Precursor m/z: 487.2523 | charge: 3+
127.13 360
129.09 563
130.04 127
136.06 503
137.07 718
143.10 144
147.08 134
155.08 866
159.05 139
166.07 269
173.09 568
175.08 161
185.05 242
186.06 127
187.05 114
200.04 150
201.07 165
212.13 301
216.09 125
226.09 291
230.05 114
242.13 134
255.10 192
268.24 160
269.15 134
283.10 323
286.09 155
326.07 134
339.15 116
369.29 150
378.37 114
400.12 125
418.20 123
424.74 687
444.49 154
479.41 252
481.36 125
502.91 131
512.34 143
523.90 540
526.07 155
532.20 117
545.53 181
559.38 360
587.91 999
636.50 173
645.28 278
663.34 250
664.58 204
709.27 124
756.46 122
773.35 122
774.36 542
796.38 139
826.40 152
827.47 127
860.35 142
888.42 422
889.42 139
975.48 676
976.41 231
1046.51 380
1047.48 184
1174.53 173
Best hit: MGPGAASGGER(+10)PNLK(+8), 99%
Modifications: a heavy SILAC label on R11 and a heavy SILAC label on K15
Calculated mass: 1458.7368 Da
Explained intensity: 50%
Cleavages seen: 10 of 14
Measured neutral mass: 1458.735 Da
Order taken from the database: M1-G2, R11-N13
Peak assignments: 155.08 -> y1; 268.24 -> y2; 645.28 -> y5; 774.36 -> y6; 888.42 -> y8; 975.48 -> y9; 1046.51 -> y10; 523.90 -> y10²⁺; 559.38 -> y11²⁺; 1174.53 -> y12; 587.91 -> y12²⁺; 636.50 -> y13²⁺; 424.74 -> y13³⁺; 286.09 -> b3; 137.07 -> y1-H2O; 326.07 -> y9³⁺ or b4-NH3; 479.41 -> y9-H2O²⁺ or y4; 481.36 -> precursor-H2O³⁺; 889.42 -> y8 M+1; 976.41 -> y9 M+1; 1047.48 -> y10 M+1

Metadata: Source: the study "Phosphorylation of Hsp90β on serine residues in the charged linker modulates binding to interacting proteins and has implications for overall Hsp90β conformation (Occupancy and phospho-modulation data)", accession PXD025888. The origin of the sample is Homo sapiens. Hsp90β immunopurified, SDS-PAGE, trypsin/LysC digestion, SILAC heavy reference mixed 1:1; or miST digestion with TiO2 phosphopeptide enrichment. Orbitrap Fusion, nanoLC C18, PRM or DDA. The spectra were recorded on Orbitrap Fusion. Fragment tolerance: 0.5 m/z.